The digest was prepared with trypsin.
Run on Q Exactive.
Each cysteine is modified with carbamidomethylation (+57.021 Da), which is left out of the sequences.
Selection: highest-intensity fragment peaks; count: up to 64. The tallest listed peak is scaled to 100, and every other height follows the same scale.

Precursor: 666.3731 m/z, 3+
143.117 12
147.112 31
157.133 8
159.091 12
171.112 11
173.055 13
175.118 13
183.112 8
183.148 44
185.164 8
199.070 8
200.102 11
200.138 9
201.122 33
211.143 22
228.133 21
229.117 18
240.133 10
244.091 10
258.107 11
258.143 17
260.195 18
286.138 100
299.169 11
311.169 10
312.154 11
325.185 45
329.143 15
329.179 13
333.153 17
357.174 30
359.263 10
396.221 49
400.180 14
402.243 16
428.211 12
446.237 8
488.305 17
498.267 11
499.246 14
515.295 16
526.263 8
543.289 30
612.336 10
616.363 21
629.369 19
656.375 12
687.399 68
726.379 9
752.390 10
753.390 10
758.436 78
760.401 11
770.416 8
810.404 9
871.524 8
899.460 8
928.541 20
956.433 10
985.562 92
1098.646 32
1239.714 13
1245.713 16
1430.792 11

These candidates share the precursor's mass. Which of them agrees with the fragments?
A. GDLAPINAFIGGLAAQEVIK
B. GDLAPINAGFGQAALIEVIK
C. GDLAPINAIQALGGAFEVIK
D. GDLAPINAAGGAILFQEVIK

Best fit: A
b and y ions that find a matching peak: 18 for A, 10 for B, 10 for C and 11 for D.

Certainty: firm, 99%
Identified fragments: b3 = 286.138; y10 = 985.562; y7 = 758.436; y6 = 687.399; int APIN = 396.221; int PIN = 325.185; int PI-28 = 183.148; int DL-28 = 201.122; y11 = 1098.646; y1 = 147.112; int PINAF = 543.289; b4 = 357.174; int PI = 211.143; int IN = 228.133; y5 = 616.363; y9 = 928.541; y2 = 260.195; int DL = 229.117; a3 = 258.143; int NAF = 333.153; y4 = 488.305; y12 = 1245.713; int AQE = 329.143; int AAQE = 400.180; a4 = 329.179; b2 = 173.055; int IG-28 = 143.117; int AQEV = 428.211; int PINAFI = 656.375; int IG = 171.112; int INA = 299.169; y14 = 1430.792; int QE = 258.107; int AQ = 200.102; y3 = 359.263; b8 = 752.390; int IN-28 = 200.138; y8 = 871.524; b9 = 899.460; int INAF = 446.237